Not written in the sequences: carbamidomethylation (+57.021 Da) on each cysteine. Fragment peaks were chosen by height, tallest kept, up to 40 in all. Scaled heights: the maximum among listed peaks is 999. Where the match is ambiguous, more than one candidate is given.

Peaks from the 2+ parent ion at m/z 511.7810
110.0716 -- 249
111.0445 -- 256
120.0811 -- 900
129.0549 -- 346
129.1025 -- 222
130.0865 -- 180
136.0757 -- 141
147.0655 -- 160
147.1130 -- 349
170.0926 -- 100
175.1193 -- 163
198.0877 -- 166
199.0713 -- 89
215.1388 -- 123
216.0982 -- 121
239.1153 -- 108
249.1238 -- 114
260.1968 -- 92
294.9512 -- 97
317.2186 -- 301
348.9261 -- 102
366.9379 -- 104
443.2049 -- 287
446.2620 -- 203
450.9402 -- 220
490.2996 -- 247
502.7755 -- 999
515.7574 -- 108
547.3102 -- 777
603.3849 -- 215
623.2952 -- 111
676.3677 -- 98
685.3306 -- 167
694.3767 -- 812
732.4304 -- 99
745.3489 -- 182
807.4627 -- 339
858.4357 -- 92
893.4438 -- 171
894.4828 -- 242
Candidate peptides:
#1 QSLFTEGLK [0.99]
Formula: C46H75N11O15; Calculated monoisotopic mass: 1021.5444 Da; Matched intensity: 61%; Cleavages seen: 7 of 8; Protein: CCA tRNA nucleotidyltransferase 1, mitochondrial (TRNT1, Q96Q11); Position in protein: 38-46; Protein's organism: Homo sapiens; Precursor neutral mass: 1021.547 Da
Identified fragments: 120.0811 (immonium F); 129.1025 (y1-H2O); 130.0865 (y1-NH3); 147.1130 (y1); 198.0877 (b2-H2O); 199.0713 (b2-NH3); 216.0982 (b2); 249.1238 (FT internal); 260.1968 (y2); 317.2186 (y3); 446.2620 (y4); 502.7755 (parent-H2O 2+); 547.3102 (y5); 676.3677 (y6-H2O); 694.3767 (y6); 745.3489 (b7-H2O); 807.4627 (y7); 858.4357 (b8-H2O)

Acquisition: Sample from Homo sapiens. Fragmentation type: HCD.